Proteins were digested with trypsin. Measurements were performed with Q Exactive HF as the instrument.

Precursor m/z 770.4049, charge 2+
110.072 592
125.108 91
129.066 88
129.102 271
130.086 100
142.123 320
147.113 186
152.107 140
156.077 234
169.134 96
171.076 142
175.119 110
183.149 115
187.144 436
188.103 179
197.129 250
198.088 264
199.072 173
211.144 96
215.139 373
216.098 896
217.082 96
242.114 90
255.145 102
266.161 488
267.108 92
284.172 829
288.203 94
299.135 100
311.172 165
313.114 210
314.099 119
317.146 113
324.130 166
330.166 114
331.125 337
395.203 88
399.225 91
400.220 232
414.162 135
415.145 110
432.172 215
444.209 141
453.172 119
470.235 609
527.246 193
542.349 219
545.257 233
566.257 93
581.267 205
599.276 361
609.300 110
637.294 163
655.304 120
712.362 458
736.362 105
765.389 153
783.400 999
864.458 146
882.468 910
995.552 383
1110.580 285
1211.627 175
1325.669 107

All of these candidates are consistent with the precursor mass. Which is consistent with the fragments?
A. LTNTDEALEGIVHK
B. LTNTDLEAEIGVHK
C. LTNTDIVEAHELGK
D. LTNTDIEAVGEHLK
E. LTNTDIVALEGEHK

E. b and y ion matches: 8 for A, 9 for B, 9 for C, 8 for D and 13 for E.

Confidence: 0.99
Marked peaks: 147.113 (y1 +K), 284.172 (y2 +H), 470.235 (y4 +GE), 599.276 (y5 +E), 712.362 (y6 +L), 783.400 (y7 +A), 882.468 (y8 +V), 995.552 (y9 +I), 1110.580 (y10 +D), 1211.627 (y11 +T), 1325.669 (y12 +N), 215.139 (b2 +LT), 545.257 (b5 +NTD), 129.102 (y1-18), 130.086 (y1-17), 266.161 (y2-18), 395.203 (y3-18), 581.267 (y5-18), 765.389 (y7-18), 864.458 (y8-18), 197.129 (b2-18), 311.172 (b3-18), 527.246 (b5-18), 187.144 (a2), 188.103 (int(TN-28)), 198.088 (int(TN-18)), 199.072 (int(TD-18)), 216.098 (int(TN)), 217.082 (int(TD)), 267.108 (int(EH)), 299.135 (int(TNT-18)), 313.114 (int(NTD-18)), 317.146 (int(TNT)), 324.130 (int(GEH)), 330.166 (int(TDI)), 331.125 (int(NTD)), 399.225 (int(DIVA)), 432.172 (int(TNTD)), 444.209 (int(NTDI)), 453.172 (int(EGEH)), 110.072 (imm(H))